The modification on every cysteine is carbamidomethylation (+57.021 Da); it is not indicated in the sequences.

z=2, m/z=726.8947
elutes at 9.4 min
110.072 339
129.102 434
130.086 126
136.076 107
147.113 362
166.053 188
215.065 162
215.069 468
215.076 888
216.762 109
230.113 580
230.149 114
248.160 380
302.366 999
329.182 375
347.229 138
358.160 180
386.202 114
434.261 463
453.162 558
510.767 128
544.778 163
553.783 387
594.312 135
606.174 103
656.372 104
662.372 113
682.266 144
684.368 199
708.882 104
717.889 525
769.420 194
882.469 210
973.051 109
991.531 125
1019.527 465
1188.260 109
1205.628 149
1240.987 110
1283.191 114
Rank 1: ETSRPLPTHSVTK
Assignment confidence: 0.99
Runners-up: -
Mods: none
Formula: C62H105N19O21
Bond coverage: 7 of 12
Measured neutral mass: 1451.775 Da
Residues whose order the peaks leave open: T2-L6, P7-T8
Ion assignments:
  147.113 y1
  248.160 y2
  347.229 y3
  434.261 y4
  769.420 y7
  662.372 y12²⁺
  684.368 b6
  882.469 b8
  1019.527 b9
  553.783 b10²⁺
  1205.628 b11
  129.102 y1-H2O
  130.086 y1-NH3
  230.149 y2-H2O
  544.778 b10-H2O²⁺
  594.312 b11-H2O²⁺
  656.372 a6
  991.531 a9
  717.889 precursor-H2O²⁺
  110.072 Imm-H

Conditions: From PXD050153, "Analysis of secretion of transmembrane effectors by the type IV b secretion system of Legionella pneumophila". organism=Legionella pneumophila. Peptides were produced with trypsin as the protease. Mass spectrometer Q Exactive, fragmentation HCD.